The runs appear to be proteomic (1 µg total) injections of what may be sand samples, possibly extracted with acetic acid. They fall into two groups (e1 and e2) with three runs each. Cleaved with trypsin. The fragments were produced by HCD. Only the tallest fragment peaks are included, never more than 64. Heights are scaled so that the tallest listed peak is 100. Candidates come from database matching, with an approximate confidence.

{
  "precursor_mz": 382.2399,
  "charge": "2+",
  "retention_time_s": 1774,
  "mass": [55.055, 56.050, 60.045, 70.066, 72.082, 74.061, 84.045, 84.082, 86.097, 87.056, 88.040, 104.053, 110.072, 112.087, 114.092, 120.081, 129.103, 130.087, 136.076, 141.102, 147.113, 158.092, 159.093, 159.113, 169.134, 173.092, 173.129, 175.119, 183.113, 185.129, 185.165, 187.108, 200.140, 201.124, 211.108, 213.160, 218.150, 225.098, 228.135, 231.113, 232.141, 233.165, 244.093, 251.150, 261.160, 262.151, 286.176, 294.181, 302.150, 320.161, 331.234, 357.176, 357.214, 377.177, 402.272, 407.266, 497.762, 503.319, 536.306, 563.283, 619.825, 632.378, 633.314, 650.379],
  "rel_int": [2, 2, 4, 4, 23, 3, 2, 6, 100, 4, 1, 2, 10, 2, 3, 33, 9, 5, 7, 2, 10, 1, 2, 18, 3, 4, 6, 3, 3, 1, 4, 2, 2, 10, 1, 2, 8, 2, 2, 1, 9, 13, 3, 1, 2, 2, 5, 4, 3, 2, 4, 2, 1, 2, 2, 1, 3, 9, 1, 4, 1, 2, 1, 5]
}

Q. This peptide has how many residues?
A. 7 residues.

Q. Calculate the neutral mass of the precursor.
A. M = (m/z − 1.00728) × 2 = 762.465 Da.

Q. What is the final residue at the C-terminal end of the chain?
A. That is lysine (K).

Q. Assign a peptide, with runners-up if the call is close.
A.
* LFTALAK [firm]

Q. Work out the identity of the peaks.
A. 74.061 = imm T, 84.082 = imm K-NH3, 86.097 = imm L/I, 120.081 = imm F, 129.103 = y(1)-H2O, 130.087 = y(1)-NH3, 147.113 = y(1), 173.092 = internal TA, 185.129 = internal AL, 200.140 = y(2)-H2O, 201.124 = y(2)-NH3, 218.150 = y(2), 233.165 = a(2), 261.160 = b(2), 286.176 = internal TAL, 302.150 = internal FTA-H2O, 320.161 = internal FTA, 331.234 = y(3), 357.214 = internal TALA, 402.272 = y(4), 503.319 = y(5), 632.378 = y(6)-H2O

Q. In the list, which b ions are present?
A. b2.

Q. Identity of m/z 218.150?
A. The ion y(2) gives the peak at m/z 218.150; it corresponds to the last 2 residues (AK), charge 1+.

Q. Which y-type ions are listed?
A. y1, y2, y3, y4 and y5.